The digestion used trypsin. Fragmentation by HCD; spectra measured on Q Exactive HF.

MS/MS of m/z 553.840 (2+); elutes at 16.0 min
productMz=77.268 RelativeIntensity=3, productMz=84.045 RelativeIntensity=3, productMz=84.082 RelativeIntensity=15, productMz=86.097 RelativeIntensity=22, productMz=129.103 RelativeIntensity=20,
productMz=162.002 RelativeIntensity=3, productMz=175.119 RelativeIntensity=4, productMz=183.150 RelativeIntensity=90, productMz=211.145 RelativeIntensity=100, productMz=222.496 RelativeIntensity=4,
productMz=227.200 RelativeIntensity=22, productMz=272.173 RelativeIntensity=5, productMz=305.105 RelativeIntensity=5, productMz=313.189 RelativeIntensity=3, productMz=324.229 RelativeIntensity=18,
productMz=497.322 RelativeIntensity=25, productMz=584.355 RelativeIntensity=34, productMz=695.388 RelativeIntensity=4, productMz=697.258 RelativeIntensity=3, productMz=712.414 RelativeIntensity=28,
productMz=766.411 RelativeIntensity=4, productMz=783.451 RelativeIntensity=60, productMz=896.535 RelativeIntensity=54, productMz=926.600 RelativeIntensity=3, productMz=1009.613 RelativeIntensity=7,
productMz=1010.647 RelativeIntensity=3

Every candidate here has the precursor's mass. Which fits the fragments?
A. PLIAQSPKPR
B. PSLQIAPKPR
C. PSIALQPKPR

Result: A, PLIAQSPKPR. Matched b and y ions: 10 for A, 4 for B and 5 for C.

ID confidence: 99%
Peak identities:
84.045  immonium Q-NH3
84.082  immonium K-NH3
86.097  immonium L/I
175.119  y1
183.150  a2
211.145  b2
272.173  y2
313.189  int(IAQ)
324.229  b3
497.322  y4
584.355  y5
695.388  y6-NH3
712.414  y6
783.451  y7
896.535  y8
1009.613  y9